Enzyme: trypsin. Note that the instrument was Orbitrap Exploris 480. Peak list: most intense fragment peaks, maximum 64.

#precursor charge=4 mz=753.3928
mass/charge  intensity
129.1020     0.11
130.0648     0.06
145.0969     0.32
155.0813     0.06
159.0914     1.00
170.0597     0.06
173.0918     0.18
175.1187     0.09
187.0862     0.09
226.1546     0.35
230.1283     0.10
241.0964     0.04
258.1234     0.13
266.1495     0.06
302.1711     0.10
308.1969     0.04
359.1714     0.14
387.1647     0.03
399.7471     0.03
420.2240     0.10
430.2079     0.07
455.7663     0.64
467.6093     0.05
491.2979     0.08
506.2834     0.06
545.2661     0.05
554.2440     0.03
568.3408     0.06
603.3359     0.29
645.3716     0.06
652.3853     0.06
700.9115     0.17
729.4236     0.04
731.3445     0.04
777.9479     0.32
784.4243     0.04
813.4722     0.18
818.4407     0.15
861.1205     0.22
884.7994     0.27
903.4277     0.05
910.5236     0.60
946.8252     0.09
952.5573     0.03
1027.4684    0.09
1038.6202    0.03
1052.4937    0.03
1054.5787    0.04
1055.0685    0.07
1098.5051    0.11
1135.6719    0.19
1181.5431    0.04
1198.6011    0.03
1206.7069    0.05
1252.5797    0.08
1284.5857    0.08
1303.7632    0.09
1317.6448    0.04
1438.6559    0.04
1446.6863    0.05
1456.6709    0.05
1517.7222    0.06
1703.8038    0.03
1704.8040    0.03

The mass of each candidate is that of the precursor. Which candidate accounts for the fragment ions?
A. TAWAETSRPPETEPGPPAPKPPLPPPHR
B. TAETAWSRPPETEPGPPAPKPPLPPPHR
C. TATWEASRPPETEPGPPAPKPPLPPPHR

A, which is TAWAETSRPPETEPGPPAPKPPLPPPHR. For the b and y ions, the match counts are 26 for A, 23 for B and 23 for C.

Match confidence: very strong
Ion assignments: a2 at 145.0969, b2-H2O at 155.0813, W immonium at 159.0914, b2 at 173.0918, y1 at 175.1187, int PK at 226.1546, int AW-CO at 230.1283, int AW at 258.1234, int PPA at 266.1495, y5^2 at 302.1711, int PPL at 308.1969, b3 at 359.1714, int WAE at 387.1647, int PGPPA at 420.2240, b4 at 430.2079, y8^2 at 455.7663, y13^3 at 467.6093, int PPAPK at 491.2979, y4 at 506.2834, int PPETE at 554.2440, y10^2 at 568.3408, y5 at 603.3359, y12^2 at 652.3853, y13^2 at 700.9115, y14^2 at 729.4236, y15^2 at 777.9479, y22^3 at 784.4243, y7 at 813.4722, y24^3 at 861.1205, y25^3 at 884.7994, b8 at 903.4277, y8 at 910.5236, y26^3 at 946.8252, y9 at 1038.6202, y10 at 1135.6719, y11 at 1206.7069, y12 at 1303.7632, b13-H2O at 1438.6559, b13 at 1456.6709